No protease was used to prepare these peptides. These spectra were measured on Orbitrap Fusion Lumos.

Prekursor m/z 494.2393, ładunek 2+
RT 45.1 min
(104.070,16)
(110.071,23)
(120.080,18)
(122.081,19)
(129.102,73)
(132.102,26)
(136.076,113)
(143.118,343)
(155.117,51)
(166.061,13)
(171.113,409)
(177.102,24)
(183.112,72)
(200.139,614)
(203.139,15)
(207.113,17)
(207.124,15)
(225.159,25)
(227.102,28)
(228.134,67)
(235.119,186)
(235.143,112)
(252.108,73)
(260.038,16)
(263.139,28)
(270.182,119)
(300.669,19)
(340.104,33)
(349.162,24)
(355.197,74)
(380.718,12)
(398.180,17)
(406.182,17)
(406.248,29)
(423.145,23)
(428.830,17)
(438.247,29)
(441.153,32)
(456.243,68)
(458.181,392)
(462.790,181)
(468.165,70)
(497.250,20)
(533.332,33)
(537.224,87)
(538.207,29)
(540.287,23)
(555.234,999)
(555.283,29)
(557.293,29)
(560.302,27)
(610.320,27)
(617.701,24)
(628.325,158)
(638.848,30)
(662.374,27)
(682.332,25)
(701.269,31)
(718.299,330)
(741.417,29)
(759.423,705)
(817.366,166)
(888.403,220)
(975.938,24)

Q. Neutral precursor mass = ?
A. 986.464 Da, found by subtracting 1.00728 from the m/z and multiplying the difference by 2.

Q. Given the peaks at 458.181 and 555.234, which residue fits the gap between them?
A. Peak-to-peak difference 97.053; matches proline (P), residue mass 97.053.

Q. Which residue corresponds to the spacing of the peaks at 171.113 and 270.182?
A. The gap amounts to 99.069; the matching residue is valine (V) at residue mass 99.068.

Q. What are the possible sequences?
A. VAVYPHNGM
Assignment confidence: 99%

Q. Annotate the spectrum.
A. immonium H 110.071 | immonium Y 136.076 | a(2) 143.118 | b(2) 171.113 | int. PH-CO 207.124 | int. PH 235.119 | int. VY-CO 235.143 | int. HN 252.108 | int. VY 263.139 | b(3) 270.182 | int. PHN 349.162 | int. YPH 398.180 | int. PHNG 406.182 | y(4)-NH3 441.153 | y(4) 458.181 | int. VYPH 497.250 | y(5)-NH3 538.207 | y(5) 555.234 | y(6)-NH3 701.269 | y(6) 718.299 | y(7) 817.366 | y(8) 888.403

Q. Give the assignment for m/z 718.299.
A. The ion observed at m/z 718.299 is y(6). It represents the last 6 residues (YPHNGM), charge 1+.

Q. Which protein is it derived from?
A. Sodium/potassium-transporting ATPase subunit beta-3 (ATP1B3, P54709), residues 201 to 209.